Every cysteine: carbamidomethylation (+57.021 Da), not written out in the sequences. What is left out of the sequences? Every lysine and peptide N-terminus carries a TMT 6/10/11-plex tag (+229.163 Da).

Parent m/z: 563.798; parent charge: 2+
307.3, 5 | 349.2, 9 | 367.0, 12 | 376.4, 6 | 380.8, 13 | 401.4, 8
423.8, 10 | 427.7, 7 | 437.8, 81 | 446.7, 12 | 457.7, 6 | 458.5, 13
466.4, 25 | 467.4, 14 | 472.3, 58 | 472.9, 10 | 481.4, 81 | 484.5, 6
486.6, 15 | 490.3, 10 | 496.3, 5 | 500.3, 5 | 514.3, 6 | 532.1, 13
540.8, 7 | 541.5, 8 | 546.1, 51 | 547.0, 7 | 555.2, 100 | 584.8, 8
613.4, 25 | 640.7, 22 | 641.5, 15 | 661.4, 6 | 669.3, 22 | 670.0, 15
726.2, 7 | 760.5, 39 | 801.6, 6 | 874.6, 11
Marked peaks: 514.3 = y4; 661.4 = y5; 466.4 = b2; 613.4 = b3; 760.5 = b4; 380.8 = b4^2; 874.6 = b5; 437.8 = b5^2; 481.4 = b6^2; 349.2 = y3-H2O; 496.3 = y4-H2O; 555.2 = precursor-H2O^2
Likeliest peptide: VHFFNSF
Reliability: 95%
Molecular formula: C53[13C]4H76N11[15N]O12
Calculated monoisotopic mass: 1125.5810 Da
Bonds covered: 5 of 6

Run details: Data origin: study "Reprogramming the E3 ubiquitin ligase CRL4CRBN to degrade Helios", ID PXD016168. The sample derives from Homo sapiens. Sample conditions: run type: fraction series; strain: Jurkat; material: cells; health: T-cell acute lymphoblastic leukemia cell line; time: 4 hours; tmt channels: vehicle (DMSO) x3, ALV1 1 µM, ALV2 1 µM; fraction: 15. The digestion used trypsin. Peptides were fragmented with CID and the spectra were recorded on Orbitrap Fusion Lumos. Low-resolution MS/MS; allow 0.5 m/z on fragment masses.